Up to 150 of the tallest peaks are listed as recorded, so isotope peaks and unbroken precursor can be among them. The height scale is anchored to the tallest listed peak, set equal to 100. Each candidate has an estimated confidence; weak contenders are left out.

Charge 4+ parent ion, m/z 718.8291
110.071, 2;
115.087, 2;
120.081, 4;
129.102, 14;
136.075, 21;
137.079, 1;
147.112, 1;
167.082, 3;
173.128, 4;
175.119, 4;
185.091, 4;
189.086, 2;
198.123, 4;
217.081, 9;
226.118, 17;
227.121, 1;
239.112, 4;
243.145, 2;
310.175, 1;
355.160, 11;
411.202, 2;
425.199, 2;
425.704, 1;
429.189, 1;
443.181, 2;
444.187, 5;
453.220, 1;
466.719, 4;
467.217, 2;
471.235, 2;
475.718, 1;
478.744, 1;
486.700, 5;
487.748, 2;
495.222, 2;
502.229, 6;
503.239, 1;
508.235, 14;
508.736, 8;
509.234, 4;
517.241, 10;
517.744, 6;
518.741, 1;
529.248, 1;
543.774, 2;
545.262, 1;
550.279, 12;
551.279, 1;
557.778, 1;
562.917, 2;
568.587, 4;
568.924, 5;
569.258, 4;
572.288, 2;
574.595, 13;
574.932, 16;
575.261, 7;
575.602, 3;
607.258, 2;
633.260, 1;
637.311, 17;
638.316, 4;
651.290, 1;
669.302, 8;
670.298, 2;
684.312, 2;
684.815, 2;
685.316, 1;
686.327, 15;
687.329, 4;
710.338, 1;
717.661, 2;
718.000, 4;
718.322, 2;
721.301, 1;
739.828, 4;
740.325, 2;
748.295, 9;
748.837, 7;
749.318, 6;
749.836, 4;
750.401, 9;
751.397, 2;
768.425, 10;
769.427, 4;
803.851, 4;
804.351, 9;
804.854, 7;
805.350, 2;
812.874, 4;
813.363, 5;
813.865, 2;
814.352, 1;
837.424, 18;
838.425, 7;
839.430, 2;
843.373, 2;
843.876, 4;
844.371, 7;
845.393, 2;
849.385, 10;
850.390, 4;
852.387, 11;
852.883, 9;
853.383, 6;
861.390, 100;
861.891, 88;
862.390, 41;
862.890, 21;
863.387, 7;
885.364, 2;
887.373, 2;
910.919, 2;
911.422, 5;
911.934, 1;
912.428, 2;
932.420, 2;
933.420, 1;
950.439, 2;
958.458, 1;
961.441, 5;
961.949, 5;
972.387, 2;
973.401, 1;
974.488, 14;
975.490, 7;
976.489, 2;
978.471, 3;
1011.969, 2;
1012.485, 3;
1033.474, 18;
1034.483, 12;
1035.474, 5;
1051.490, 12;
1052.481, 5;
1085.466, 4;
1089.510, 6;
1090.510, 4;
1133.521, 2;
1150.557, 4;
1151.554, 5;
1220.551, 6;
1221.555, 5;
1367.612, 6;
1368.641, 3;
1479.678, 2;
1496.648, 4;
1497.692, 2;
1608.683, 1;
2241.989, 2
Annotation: 175.119: y(1), 453.220: y(3), 550.279: y(4), 637.311: y(5), 750.401: y(6), 837.424: y(7), 974.488: y(8), 487.748: y(8) 2+, 1089.510: y(9), 545.262: y(9) 2+, 1220.551: y(10), 1367.612: y(11), 684.312: y(11) 2+, 1496.648: y(12), 748.837: y(12) 2+, 812.874: y(13) 2+, 861.390: y(14) 2+, 574.595: y(14) 3+, 910.919: y(15) 2+, 961.441: y(16) 2+, 1011.969: y(17) 2+, 243.145: b(2), 471.235: b(4), 572.288: b(5), 686.327: b(6), 849.385: b(7), 425.199: b(7) 2+, 950.439: b(8), 475.718: b(8) 2+, 1051.490: b(9), 1150.557: b(10), 478.744: y(8)-H2O 2+, 739.828: y(12)-H2O 2+, 803.851: y(13)-H2O 2+, 804.351: y(13)-NH3 2+, 852.387: y(14)-H2O 2+, 226.118: b(2)-NH3, 669.302: b(6)-NH3, 932.420: b(8)-H2O, 466.719: b(8)-H2O 2+, 1033.474: b(9)-H2O, 517.241: b(9)-H2O 2+, 1133.521: b(10)-NH3, 1052.481: b(18)-H2O 2+, 167.082: int SP-H2O, 185.091: int SP, 355.160: int PQE, 444.187: int NPMT, 502.229: int PQEF, 748.295: int PQEFMD, 110.071: imm(H), 120.081: imm(F), 136.075: imm(Y), 137.079: imm(Y) isotope, 227.121: b(2)-NH3 isotope, 425.704: b(7) 2+ isotope, 467.217: b(8)-H2O 2+ isotope, 517.744: b(9)-H2O 2+ isotope, 551.279: y(4) isotope, 574.932: y(14) 3+ isotope, 575.261: y(14) 3+ 2nd isotope, 638.316: y(5) isotope, 684.815: y(11) 2+ isotope, 685.316: y(11) 2+ 2nd isotope, 687.329: b(6) isotope, 740.325: y(12)-H2O 2+ isotope, 804.854: y(13)-NH3 2+ isotope, 805.350: y(13)-NH3 2+ 2nd isotope, 838.425: y(7) isotope, 839.430: y(7) 2nd isotope, 850.390: b(7) isotope, 852.883: y(14)-H2O 2+ isotope, 853.383: y(14)-H2O 2+ 2nd isotope, 861.891: y(14) 2+ isotope, 862.390: y(14) 2+ 2nd isotope, 862.890: y(14) 2+ 3rd isotope, 911.422: y(15) 2+ isotope, 933.420: b(8)-H2O isotope, 961.949: y(16) 2+ isotope, 975.490: y(8) isotope, 976.489: y(8) 2nd isotope, 1034.483: b(9)-H2O isotope, 1090.510: y(9) isotope, 1151.554: b(10) isotope, 1221.555: y(10) isotope
Call: KNPMTNYTTVPQEFMDHSISPFMR isolated at M+1
How sure: 0.90
Alternative assignments: none
Modified residues: none
Molecular formula: C126H191N33O38S3
Bonds covered: 20 of 23
Protein: Sulfotransferase 1A1 (SULT1A1, P50225)
Location: 234-257
Species: Homo sapiens
Observed mass: 2871.287 Da (M+1 peak)

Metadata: Organism(s): Homo sapiens. Cleaved with trypsin. The peptide ions were fragmented by HCD.